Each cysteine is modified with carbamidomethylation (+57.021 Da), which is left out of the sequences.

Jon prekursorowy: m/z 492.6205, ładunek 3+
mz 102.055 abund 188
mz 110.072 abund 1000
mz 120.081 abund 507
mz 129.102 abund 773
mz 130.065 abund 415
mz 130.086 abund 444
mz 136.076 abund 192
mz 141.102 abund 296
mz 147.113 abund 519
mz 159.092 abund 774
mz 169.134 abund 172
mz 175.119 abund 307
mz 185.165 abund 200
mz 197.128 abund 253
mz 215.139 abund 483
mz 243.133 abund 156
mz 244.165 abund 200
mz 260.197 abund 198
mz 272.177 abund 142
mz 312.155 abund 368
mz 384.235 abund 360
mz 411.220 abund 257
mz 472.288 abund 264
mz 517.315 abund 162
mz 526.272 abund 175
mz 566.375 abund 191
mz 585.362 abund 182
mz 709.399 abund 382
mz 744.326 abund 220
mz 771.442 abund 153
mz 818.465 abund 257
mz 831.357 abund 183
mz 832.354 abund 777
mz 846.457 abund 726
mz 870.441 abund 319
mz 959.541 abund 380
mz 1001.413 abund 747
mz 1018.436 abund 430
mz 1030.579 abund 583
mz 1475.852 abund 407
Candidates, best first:
* LRNPIDHIAWIK - firm
Elemental formula: C69H110N20O16; Matched intensity: 47%; Source protein: Ig-like domain-containing protein (NEMVEDRAFT_v1g246645, A7SPS4); Taxon: Nematostella vectensis; Order not shown by the fragments: L1-N3, P4-D6
Peak labels:
immonium H 110.072
y1-H2O+ 129.102
y1-NH3+ 130.086
y1+ 147.113
immonium W 159.092
y2+ 260.197
b3+ 384.235
y4+ 517.315
b6+ 709.399
a7+ 818.465
b7+ 846.457
b8+ 959.541
b9+ 1030.579
p+ 1475.852

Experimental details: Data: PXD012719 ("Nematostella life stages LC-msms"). The sample was taken from Nematostella vectensis. The peptides come from proteins digested with trypsin. The experiment used Q Exactive as its mass spectrometer. Peaks come from MaxQuant's processed lists, in which most multiply charged fragments are given as 1+.